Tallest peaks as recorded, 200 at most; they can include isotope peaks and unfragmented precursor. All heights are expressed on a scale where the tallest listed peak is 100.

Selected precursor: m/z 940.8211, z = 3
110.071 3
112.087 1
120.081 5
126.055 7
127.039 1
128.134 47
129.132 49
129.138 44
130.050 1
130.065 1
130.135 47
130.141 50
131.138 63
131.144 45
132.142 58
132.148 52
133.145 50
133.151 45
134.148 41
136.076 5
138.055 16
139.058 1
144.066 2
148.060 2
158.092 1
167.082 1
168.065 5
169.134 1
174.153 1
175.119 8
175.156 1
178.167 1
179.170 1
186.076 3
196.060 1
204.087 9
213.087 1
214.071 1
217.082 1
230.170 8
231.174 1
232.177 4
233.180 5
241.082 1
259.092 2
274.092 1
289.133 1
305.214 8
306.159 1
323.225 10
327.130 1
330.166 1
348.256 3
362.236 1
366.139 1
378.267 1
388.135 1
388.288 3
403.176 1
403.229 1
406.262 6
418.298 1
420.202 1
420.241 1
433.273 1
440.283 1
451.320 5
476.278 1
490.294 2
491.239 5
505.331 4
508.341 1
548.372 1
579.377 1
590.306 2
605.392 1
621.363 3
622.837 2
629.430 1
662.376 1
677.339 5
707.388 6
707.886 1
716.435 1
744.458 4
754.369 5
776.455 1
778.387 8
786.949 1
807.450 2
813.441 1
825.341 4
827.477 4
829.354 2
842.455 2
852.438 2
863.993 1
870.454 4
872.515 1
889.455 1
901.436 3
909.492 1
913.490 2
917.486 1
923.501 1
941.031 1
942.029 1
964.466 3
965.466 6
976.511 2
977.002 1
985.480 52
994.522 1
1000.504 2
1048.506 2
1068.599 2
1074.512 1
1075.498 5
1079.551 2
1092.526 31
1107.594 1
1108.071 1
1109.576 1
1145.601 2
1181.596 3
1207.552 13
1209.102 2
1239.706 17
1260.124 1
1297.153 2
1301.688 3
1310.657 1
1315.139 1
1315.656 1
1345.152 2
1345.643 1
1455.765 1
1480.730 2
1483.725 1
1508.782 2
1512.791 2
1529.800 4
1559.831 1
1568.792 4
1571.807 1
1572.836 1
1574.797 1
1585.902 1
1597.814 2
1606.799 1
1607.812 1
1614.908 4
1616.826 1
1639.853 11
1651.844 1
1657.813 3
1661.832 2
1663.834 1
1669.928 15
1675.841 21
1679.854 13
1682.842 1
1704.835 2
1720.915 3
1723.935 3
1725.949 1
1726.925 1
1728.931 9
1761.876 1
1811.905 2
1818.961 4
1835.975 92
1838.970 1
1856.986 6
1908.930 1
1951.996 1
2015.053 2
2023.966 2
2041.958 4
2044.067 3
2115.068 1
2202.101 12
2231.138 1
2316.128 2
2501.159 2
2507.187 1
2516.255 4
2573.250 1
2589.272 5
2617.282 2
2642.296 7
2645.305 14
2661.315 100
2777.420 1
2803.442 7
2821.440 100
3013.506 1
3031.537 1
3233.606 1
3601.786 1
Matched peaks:
175.119,y1
306.159,y2
420.202,y3
491.239,y4
590.306,y5
677.339,y6
778.387,y7
964.466,y8
1092.526,y9
1207.552,y10
1639.853,y11
1835.975,y13
2316.128,y17
406.262,b1
505.331,b2
707.388,b4
870.454,b5
985.480,b6
1181.596,b8
807.450,b9(2+)
1728.931,b10
1856.986,b11
2231.138,b14
158.092,y1-NH3
289.133,y2-NH3
403.176,y3-NH3
330.166,y6-H2O(2+)
1074.512,y9-H2O
1075.498,y9-NH3
1720.915,y12-H2O
1818.961,y13-NH3
909.492,y13-H2O(2+)
852.438,b5-H2O
1838.970,b11-H2O
378.267,a1
842.455,a5
629.430,internal PVK(+304.21)
744.458,internal DPVK(+304.21)
872.515,internal PVK(+304.21)DQ
112.087,immonium R-NH3
136.076,immonium Y
305.214,cleaved tag
128.134,tag reporter
129.132,tag reporter
129.138,tag reporter
130.135,tag reporter
130.141,tag reporter
131.138,tag reporter
131.144,tag reporter
132.142,tag reporter
132.148,tag reporter
133.145,tag reporter
133.151,tag reporter
134.148,tag reporter
Candidate: (+304.21)-TVDSYDPVK(+304.21)DQWTSVANMR
Estimated confidence: 0.99
Other contenders: none found
Mods: a TMTpro tag on the N-terminus and a TMTpro tag on K9 | Calculated monoisotopic mass: 2819.4409 Da | Precursor mass error: +0.2 ppm | Explained intensity: 61% | Precursor neutral mass: 2819.441 Da

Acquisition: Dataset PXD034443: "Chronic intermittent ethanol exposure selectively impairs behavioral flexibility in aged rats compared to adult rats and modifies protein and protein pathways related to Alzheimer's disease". The specimen is from Rattus norvegicus. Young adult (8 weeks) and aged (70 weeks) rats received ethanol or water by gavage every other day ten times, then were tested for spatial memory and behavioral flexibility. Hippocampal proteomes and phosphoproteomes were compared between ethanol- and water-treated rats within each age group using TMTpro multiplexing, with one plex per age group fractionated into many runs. Conditions of this sample: material: hippocampus; time: aged (70 weeks old at start); tmt mix: ethanol gavage and water gavage rats; fraction: 2. The protease used was trypsin. Instrument used: Q Exactive HF.